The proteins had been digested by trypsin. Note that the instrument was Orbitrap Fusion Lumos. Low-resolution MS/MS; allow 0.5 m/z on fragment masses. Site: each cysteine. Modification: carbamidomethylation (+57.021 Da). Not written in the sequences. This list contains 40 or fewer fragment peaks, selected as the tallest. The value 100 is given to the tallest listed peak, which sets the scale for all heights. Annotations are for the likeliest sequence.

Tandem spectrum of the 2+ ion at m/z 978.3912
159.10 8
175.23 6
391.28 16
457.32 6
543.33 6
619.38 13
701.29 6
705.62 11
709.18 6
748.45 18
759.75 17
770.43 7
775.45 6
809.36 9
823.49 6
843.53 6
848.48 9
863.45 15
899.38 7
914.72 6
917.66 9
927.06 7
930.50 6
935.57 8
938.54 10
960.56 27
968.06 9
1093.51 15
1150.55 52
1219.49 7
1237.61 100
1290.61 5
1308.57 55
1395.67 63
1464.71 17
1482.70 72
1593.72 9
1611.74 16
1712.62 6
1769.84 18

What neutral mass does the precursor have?
(m/z − 1.00728) × 2 = 1954.768 Da.

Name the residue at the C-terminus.
R, that is, arginine.

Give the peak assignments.
y1 +R at 175.23, y3 +SE at 391.28, y5 +EV at 619.38, y6 +E at 748.45, y10 at 1150.55, y11 +S at 1237.61, y12 +A at 1308.57, y13 +S at 1395.67, y14 +S at 1482.70, y15 +E at 1611.74, y16 +T at 1712.62, y17 +G at 1769.84, y11-H2O at 1219.49, y12-H2O at 1290.61, y14-H2O at 1464.71, y15-H2O at 1593.72, b4-NH3 at 457.32, b5-H2O at 543.33, b7-H2O at 701.29, y7 or b9 at 863.45, b10-H2O or y8-H2O at 960.56, y9 or b11 at 1093.51

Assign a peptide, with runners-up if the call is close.
WGTESSASGDDDEEVSER (99%)

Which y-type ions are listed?
y1, y3, y5, y6, y10, y11, y12, y13, y14, y15, y16 and y17.

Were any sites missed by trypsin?
The peptide contains none.

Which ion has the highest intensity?
mz=1237.61; ion=y11; description=the last 11 residues (SGDDDEEVSER), charge 1+